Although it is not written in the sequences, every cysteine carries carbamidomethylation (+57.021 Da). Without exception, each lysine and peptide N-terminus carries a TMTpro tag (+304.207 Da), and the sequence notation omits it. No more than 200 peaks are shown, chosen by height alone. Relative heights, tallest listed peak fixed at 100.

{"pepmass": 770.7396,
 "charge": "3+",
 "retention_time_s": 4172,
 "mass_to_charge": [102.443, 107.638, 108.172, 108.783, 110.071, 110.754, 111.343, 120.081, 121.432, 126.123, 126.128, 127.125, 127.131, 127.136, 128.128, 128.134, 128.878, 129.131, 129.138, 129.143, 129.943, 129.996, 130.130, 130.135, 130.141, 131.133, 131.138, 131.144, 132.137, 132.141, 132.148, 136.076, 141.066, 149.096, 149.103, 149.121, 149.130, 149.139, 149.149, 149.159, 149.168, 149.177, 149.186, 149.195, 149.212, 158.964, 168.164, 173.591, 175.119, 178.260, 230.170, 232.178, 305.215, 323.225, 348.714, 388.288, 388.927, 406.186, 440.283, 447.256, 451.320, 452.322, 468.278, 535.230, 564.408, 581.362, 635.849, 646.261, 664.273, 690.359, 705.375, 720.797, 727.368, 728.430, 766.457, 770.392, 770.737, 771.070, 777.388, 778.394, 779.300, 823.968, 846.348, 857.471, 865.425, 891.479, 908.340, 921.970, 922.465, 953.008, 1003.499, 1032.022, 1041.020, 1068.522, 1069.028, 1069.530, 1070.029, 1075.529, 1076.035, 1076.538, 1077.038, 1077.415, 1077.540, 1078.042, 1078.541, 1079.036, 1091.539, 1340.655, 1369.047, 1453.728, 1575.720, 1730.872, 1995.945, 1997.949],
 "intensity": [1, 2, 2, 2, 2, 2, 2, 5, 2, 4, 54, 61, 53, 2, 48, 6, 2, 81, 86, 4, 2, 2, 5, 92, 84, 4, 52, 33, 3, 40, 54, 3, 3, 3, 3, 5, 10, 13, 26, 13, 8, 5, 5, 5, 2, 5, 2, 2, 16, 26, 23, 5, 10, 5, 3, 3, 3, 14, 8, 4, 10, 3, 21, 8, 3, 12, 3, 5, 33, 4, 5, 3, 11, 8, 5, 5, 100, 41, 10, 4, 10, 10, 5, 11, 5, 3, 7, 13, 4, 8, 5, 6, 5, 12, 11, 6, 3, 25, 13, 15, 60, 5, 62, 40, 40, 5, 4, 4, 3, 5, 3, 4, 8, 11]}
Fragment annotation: 120.081 Imm-F, 126.123 reporter, 126.128 reporter, 127.125 reporter, 127.131 reporter, 127.136 reporter, 128.128 reporter, 128.134 reporter, 129.131 reporter, 129.138 reporter, 129.143 reporter, 130.130 reporter, 130.135 reporter, 130.141 reporter, 131.133 reporter, 131.138 reporter, 131.144 reporter, 132.137 reporter, 132.141 reporter, 132.148 reporter, 136.076 Imm-Y, 175.119 y1, 305.215 tag ion, 406.186 y3, 440.283 a1, 468.278 b1, 535.230 y4, 581.362 b2, 646.261 y5-H2O, 664.273 y5, 727.368 y9^2, 728.430 b3, 766.457 b7^2, 770.737 p^3, 771.070 p^3+i, 779.300 y6, 823.968 b8^2, 857.471 b4, 865.425 y11^2, 908.340 y7, 921.970 y12^2, 922.465 y12^2+i, 953.008 b10^2, 1340.655 y8, 1453.728 y9
Peptide candidates:
  YLFELKEDEEACR: firm
Monoisotopic mass: 2309.1859 Da
Precursor mass error: +4.8 ppm
Matched intensity: 65%
From protein: NAD(P)H pyrophosphatase NUDT13, mitochondrial (Nudt13, Q8JZU0)
Position in protein: 29-41
Taxon: Mus musculus
Precursor neutral mass: 2309.197 Da
Order not fixed by the main ion series: A11-C12

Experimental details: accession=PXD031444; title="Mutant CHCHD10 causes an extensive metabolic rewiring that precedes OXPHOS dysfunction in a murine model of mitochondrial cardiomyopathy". Origin (species): Mus musculus. Recorded for this sample: material: heart. Digestion enzyme: trypsin. Instrument = Orbitrap Fusion Lumos; fragmentation = HCD.